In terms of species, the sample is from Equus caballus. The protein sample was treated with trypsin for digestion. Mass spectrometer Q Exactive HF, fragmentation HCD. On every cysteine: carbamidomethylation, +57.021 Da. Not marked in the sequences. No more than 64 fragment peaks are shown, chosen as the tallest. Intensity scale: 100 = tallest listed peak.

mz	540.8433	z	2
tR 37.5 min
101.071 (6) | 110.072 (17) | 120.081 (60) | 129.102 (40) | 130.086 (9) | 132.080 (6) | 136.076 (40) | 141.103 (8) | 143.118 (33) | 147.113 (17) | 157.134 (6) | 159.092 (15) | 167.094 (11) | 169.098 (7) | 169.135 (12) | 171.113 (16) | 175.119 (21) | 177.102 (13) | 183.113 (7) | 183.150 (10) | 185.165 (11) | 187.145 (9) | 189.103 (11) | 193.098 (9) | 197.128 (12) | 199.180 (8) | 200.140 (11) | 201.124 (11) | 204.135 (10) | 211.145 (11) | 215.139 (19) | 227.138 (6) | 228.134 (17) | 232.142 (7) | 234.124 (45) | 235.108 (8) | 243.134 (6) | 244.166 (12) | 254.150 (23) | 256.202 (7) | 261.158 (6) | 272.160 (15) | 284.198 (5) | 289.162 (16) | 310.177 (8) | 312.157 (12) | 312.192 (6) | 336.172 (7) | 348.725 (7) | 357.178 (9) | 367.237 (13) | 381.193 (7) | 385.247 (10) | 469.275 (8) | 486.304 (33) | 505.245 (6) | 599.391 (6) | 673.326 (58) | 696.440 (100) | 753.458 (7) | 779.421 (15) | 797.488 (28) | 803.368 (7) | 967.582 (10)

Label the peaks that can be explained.
696.440 y6, 143.118 a2, 486.304 y4, 797.488 y7, 254.150 int(GIT-H2O), 175.119 y1, 171.113 b2, 272.160 int(GIT), 367.237 b4-H2O, 385.247 b4, 469.275 y4-NH3, 348.725 y6^2, 256.202 a3, 312.192 int(ITP), 599.391 y5, 284.198 b3

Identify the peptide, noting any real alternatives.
{"LGITPLPLTR": 0.99}

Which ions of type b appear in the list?
b2, b3 and b4.

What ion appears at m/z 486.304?
Peak m/z 486.304 -> y4: the last 4 residues (PLTR), charge 1+.

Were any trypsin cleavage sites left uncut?
No site was missed.

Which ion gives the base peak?
m/z 696.440 = y6; the last 6 residues (PLPLTR), charge 1+.